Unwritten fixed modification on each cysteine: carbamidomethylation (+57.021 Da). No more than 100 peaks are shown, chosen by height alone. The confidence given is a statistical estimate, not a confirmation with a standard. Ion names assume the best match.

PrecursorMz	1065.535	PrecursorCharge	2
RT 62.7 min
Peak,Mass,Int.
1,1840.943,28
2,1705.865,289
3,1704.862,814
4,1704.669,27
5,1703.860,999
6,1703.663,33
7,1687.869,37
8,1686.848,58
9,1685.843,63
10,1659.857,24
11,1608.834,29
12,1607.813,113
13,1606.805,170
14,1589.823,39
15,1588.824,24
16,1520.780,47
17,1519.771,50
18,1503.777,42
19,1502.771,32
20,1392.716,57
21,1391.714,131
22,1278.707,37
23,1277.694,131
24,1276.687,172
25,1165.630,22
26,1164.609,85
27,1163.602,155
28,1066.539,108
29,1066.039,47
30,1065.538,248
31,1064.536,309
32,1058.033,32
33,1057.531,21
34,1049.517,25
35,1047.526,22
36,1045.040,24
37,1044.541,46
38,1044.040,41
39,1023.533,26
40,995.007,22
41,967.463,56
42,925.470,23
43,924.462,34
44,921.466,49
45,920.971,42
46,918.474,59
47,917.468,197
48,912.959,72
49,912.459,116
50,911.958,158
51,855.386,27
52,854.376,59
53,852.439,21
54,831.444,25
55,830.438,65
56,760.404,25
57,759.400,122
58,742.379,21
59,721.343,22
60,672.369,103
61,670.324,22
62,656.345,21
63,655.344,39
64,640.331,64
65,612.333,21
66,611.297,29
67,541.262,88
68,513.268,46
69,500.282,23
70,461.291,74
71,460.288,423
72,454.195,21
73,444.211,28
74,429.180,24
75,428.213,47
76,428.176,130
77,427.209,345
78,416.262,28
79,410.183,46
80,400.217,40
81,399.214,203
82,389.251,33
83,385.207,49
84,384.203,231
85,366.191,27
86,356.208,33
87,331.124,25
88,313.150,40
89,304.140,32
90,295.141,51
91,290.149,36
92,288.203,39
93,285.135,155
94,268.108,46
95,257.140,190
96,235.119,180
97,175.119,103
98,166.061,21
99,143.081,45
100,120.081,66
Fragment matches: 175.119 = y1 | 288.203 = y2 | 389.251 = y3 | 460.288 = y4 | 672.369 = y6 | 759.400 = y7 | 830.438 = y8 | 917.468 = y9 | 1163.602 = y11 | 1276.687 = y12 | 1391.714 = y13 | 1519.771 = y14 | 1606.805 = y15 | 1703.860 = y16 | 852.439 = y16++ | 920.971 = y17++ | 143.081 = b1 | 290.149 = b2 | 427.209 = b3 | 611.297 = b5 | 854.376 = b7 | 967.463 = b8 | 655.344 = y6-NH3 | 742.379 = y7-NH3 | 1685.843 = y16-H2O | 911.958 = y17-H2O++ | 721.343 = b6-H2O | 399.214 = a3 | 1065.538 = precursor++ | 235.119 = internal HP | 257.140 = internal FH-CO | 285.135 = internal FH | 295.141 = internal PSQ-H2O | 313.150 = internal PSQ | 331.124 = internal SQD | 428.176 = internal PSQD | 444.211 = internal SQDL | 541.262 = internal PSQDL | 640.331 = internal PSQDLV | 120.081 = immonium F | 400.217 = a3 isotope | 428.213 = b3 isotope | 429.180 = internal PSQD isotope | 461.291 = y4 isotope | 656.345 = y6-NH3 isotope | 760.404 = y7 isotope | 831.444 = y8 isotope | 855.386 = b7 isotope | 912.459 = y17-H2O++ isotope | 912.959 = y17-H2O++ 2nd isotope | 918.474 = y9 isotope | 921.466 = y17++ isotope | 1066.039 = precursor++ isotope | 1066.539 = precursor++ 2nd isotope | 1164.609 = y11 isotope | 1277.694 = y12 isotope | 1278.707 = y12 2nd isotope | 1392.716 = y13 isotope | 1520.780 = y14 isotope | 1607.813 = y15 isotope | 1686.848 = y16-H2O isotope | 1704.862 = y16 isotope | 1705.865 = y16 2nd isotope
Match: [Carbamyl]-VFHPSQDLVFSASPDATIR
Conf.: 99%
Mods: carbamylation on the N-terminus
Calculated monoisotopic mass: 2129.0542 Da
Bonds covered: 16 of 18
Protein: Pre-mRNA-processing factor 19 (PRPF19, Q9UMS4)
Position in protein: 271-289
Taxon: Homo sapiens
Order not fixed by the main ion series: V9-F10, P14-D15

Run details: Sample organism: Homo sapiens. Sample details: clinical group: histologically normal; time: adult; material: monocytes; extract: basic reversed-phase peptide fractionation; method: basic reversed-phase fractionation, LTQ Orbitrap Elite; fraction: 22. Fragmentation mode: HCD.